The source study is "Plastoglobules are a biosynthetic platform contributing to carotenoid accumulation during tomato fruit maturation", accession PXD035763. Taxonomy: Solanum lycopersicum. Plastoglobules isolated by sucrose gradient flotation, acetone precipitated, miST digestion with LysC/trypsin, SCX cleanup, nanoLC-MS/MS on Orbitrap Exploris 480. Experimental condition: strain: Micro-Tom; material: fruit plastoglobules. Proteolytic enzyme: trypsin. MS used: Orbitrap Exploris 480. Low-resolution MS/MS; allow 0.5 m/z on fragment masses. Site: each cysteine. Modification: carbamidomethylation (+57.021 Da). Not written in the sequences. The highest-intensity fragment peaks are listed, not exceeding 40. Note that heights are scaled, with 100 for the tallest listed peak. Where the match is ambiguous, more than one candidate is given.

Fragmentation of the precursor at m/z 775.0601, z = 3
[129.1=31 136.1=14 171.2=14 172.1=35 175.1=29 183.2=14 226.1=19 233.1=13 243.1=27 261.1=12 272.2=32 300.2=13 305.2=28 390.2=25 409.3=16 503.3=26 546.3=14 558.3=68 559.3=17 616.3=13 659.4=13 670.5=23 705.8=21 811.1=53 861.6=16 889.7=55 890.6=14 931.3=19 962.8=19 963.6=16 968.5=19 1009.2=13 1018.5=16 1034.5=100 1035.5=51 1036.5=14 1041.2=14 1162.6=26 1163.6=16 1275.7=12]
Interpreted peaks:
129.1,y(1)-H2O
136.1,imm. Y
172.1,b(2)
226.1,b(3)-NH3
243.1,b(3)
300.2,b(4)
305.2,y(3)
546.3,b(6)
558.3,y(6)
559.3,y(6) iso1
670.5,y(7)-NH3
889.7,y(16)²⁺
1034.5,y(10)
1035.5,y(10) iso1
1041.2,y(19)²⁺
1162.6,y(11)
1163.6,y(11) iso1
1275.7,y(12)
What it could be:
1. NGAGVM(ox)PYELLKPYSEPGVTGK	0.90
Chemical formula: C104H163N25O33S | Calculated mass: 2322.1566 Da | Mass error: +0.8 ppm | Share of listed intensity explained: 57% | Organism: Solanum lycopersicum | Order not fixed by the main ion series: N1-G2, V5-M6, P7-L10, P13-E16, P17-V19, T20-K22